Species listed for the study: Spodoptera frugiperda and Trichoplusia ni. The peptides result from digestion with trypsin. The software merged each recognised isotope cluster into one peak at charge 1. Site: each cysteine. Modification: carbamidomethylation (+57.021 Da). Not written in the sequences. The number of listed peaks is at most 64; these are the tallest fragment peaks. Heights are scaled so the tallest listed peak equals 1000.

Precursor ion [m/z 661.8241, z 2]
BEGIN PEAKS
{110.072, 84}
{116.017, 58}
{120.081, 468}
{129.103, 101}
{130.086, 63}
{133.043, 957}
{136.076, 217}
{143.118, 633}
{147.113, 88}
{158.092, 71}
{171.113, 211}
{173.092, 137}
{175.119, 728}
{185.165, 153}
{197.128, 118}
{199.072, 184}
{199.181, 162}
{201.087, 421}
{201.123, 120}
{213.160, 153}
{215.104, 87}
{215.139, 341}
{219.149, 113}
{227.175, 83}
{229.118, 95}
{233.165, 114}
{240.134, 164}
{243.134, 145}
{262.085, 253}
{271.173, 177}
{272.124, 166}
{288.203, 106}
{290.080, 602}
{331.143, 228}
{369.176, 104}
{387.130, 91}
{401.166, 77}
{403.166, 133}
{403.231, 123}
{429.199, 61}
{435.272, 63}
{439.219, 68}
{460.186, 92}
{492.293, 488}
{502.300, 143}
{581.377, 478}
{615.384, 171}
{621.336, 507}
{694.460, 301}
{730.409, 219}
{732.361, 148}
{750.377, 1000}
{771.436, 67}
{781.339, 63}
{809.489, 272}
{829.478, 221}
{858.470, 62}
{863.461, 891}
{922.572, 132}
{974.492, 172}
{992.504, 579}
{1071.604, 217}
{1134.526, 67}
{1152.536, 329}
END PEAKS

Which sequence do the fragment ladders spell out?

The precursor ion at m/z 661.8241 carries charge 2+, so its neutral mass is 1321.634 Da.

y series, C-terminal end first, starting from the mass of water plus a proton (19.018):
y1 175.119: +156.101 = R
y2 288.203: +113.084 = L/I
y3 435.272: +147.069 = F
y4 492.293: +57.021 = G
y5 621.336: +129.043 = E
y6 750.377: +129.041 = E
y7 863.461: +113.084 = L/I
y8 992.504: +129.043 = E
y9 1152.536: +160.032 = C(+57.02)
From the last y ion up to MH+: 170.10 = a gap that may be A + V, or G + L/I (this step gives no order)

For the b series, read from the N-terminus and start from a proton (1.007):
b2 171.113: +170.106 = a gap that may be A + V, or G + L/I (this step gives no order)
b3 331.143: +160.030 = C(+57.02)
b4 460.186: +129.043 = E

What the steps support is (170.106 Da)CELEEGFLR; they leave the rest open. Any L could be I.

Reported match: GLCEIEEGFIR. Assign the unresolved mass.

170.106 = GL (calculated 170.106)
Total: 1321.634 Da calculated, 1321.634 Da from the precursor.

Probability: 99%
Assigned peaks: 120.081 is F immonium; 133.043 is C(cam) immonium; 143.118 is a2; 158.092 is y1-NH3; 171.113 is b2; 175.119 is y1; 215.139 is EI-CO internal; 243.134 is EI internal; 262.085 is CE-CO internal; 271.173 is y2-NH3; 288.203 is y2; 290.080 is CE internal; 331.143 is b3; 403.166 is LCE internal; 429.199 is IEEG internal; 435.272 is y3; 460.186 is b4; 492.293 is y4; 621.336 is y5; 732.361 is y6-H2O; 750.377 is y6; 863.461 is y7; 974.492 is y8-H2O; 992.504 is y8; 1134.526 is y9-H2O; 1152.536 is y9